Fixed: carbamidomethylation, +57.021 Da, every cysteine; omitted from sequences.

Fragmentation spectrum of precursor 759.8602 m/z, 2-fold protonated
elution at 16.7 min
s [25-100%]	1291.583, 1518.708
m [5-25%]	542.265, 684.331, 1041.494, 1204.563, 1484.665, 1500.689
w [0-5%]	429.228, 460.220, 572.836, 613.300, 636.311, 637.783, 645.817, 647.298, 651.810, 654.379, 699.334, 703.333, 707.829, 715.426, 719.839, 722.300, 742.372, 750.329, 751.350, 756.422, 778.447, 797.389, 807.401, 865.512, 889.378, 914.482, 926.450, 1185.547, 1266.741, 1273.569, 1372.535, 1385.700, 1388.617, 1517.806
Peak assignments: {"542.265": "y4", "613.300": "y5", "684.331": "y6", "926.450": "y8", "1041.494": "y9", "1204.563": "y10", "1291.583": "y11", "722.300": "b6", "1273.569": "y11-H2O", "637.783": "y11-NH3(2+)", "460.220": "b4-H2O", "889.378": "b8-NH3", "751.350": "precursor-NH3(2+)", "1518.708": "precursor"}
Best match: NLSYDEIAAHEEK, probability 0.99
Calculated mass: 1517.6998 Da
Intensity explained: 75%
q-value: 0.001

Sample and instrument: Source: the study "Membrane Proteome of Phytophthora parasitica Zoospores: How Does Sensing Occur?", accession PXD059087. Origin (species): Phytophthora nicotianae. Conditions of this sample: material: zoospore cell body membrane fraction; time: zoospore stage; medium: V8 liquid medium, then 2% water agar for 7 days, zoospores released in water; extract: membrane-enriched (Mem-PER), SDS-PAGE gel band in-gel tryptic digest. Digestion: trypsin. Acquired on timsTOF Pro.